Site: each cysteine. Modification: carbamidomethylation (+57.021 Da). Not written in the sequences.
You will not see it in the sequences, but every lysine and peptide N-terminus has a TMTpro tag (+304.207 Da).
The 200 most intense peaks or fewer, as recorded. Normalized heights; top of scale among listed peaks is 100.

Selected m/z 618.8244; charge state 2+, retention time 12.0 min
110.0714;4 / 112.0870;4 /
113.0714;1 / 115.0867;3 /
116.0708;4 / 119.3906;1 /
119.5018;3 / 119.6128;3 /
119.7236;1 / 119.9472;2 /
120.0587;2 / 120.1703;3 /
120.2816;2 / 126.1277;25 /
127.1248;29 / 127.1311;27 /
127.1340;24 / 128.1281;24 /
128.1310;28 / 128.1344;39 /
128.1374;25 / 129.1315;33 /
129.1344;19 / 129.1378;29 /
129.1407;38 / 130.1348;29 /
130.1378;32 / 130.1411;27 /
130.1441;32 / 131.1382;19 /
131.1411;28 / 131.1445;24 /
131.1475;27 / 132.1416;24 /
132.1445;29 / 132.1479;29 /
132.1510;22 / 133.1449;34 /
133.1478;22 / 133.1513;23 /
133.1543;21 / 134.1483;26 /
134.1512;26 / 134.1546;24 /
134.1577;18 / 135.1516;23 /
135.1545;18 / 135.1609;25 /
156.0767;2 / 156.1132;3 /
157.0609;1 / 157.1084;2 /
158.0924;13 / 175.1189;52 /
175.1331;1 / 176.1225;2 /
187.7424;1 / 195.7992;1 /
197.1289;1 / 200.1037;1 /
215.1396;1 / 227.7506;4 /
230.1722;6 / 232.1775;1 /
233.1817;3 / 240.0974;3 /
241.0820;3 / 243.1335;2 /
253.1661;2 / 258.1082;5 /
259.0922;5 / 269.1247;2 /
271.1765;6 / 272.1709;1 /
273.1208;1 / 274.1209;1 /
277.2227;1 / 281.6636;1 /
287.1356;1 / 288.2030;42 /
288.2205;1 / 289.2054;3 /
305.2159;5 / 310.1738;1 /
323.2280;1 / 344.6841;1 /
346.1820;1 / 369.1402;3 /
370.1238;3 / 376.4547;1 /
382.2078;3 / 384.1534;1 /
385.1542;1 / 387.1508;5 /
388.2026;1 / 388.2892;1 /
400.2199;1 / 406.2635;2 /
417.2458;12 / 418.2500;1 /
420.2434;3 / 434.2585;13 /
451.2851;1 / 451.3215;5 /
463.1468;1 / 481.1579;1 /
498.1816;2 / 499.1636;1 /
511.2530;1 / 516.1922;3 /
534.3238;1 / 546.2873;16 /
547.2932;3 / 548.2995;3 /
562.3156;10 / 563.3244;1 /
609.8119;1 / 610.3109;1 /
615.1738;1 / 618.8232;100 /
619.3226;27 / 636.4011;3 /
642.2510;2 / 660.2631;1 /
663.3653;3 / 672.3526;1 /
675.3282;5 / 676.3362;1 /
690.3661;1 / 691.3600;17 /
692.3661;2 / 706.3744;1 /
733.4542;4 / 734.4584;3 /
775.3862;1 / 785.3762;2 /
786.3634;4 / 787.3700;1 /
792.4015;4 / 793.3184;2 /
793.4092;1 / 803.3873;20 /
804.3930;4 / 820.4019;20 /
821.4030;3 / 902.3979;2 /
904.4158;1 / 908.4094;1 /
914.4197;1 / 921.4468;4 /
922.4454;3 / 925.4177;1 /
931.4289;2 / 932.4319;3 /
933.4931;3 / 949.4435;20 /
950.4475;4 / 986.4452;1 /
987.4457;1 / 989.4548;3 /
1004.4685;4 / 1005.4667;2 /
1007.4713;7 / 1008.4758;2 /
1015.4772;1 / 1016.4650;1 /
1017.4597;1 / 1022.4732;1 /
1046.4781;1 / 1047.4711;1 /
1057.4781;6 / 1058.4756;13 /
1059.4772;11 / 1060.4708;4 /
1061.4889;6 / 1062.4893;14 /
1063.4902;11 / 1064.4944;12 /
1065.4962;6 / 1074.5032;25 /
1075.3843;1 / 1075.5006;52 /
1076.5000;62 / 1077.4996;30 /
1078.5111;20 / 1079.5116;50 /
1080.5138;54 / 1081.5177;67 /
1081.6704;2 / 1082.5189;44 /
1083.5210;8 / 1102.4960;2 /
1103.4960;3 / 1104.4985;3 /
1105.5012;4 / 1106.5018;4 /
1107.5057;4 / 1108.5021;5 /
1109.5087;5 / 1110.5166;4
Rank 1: EQEEELR [very high, 99%]
Mods: only the fixed ones
Calculated monoisotopic mass: 1235.6318 Da
Precursor mass error: +1.9 ppm
Intensity explained: 66%
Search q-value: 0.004
Identified fragments: [(618.8232, "prec++"), (175.1189, "y(1)+"), (288.2030, "y(2)+"), (128.1344, "reporter"), (129.1407, "reporter"), (133.1449, "reporter"), (129.1315, "reporter"), (130.1441, "reporter"), (130.1378, "reporter"), (132.1445, "reporter"), (129.1378, "reporter"), (132.1479, "reporter"), (130.1348, "reporter"), (127.1248, "reporter"), (128.1310, "reporter"), (131.1411, "reporter"), (130.1411, "reporter"), (131.1475, "reporter"), (127.1311, "reporter"), (619.3226, "prec++ isotope"), (134.1483, "reporter"), (134.1512, "reporter"), (128.1374, "reporter"), (135.1609, "reporter"), (126.1277, "reporter"), (134.1546, "reporter"), (127.1340, "reporter"), (132.1416, "reporter"), (128.1281, "reporter"), (131.1445, "reporter"), (135.1516, "reporter"), (133.1513, "reporter"), (132.1510, "reporter"), (133.1478, "reporter"), (133.1543, "reporter"), (803.3873, "y(6)+"), (820.4019, "b(4)+"), (949.4435, "b(5)+"), (129.1344, "reporter"), (131.1382, "reporter"), (135.1545, "reporter"), (134.1577, "reporter"), (691.3600, "b(3)+"), (546.2873, "y(4)+"), (434.2585, "b(1)+"), (158.0924, "y(1)-NH3+"), (417.2458, "y(3)+"), (562.3156, "b(2)+"), (271.1765, "y(2)-NH3+"), (387.1508, "int. QEE"), (675.3282, "y(5)+"), (305.2159, "whole tag"), (792.4015, "a(4)+"), (786.3634, "y(6)-NH3+"), (804.3930, "y(6)+ isotope"), (921.4468, "a(5)+"), (112.0870, "immonium R-NH3"), (950.4475, "b(5)+ isotope"), (922.4454, "a(5)+ isotope"), (663.3653, "a(3)+"), (821.4030, "b(4)+ isotope"), (289.2054, "y(2)+ isotope"), (516.1922, "int. QEEE"), (547.2932, "y(4)+ isotope"), (369.1402, "int. QEE-H2O"), (406.2635, "a(1)+"), (785.3762, "y(6)-H2O+"), (157.1084, "y(1)-H2O+"), (692.3661, "b(3)+ isotope"), (931.4289, "b(5)-H2O+"), (176.1225, "y(1)+ isotope"), (793.4092, "a(4)+ isotope"), (610.3109, "prec-NH3++"), (563.3244, "b(2)+ isotope"), (534.3238, "a(2)+"), (787.3700, "y(6)-NH3+ isotope"), (418.2500, "y(3)+ isotope"), (400.2199, "y(3)-NH3+"), (676.3362, "y(5)+ isotope"), (609.8119, "prec-H2O++")]

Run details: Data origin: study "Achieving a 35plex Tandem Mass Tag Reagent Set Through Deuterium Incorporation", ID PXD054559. Source organism: Homo sapiens. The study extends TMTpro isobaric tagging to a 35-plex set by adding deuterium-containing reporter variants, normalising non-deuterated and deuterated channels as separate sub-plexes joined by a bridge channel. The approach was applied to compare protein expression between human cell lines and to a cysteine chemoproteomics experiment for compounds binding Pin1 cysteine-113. Sample details: material: cells. Proteins were subjected to digestion with trypsin. The fragments were produced by HCD.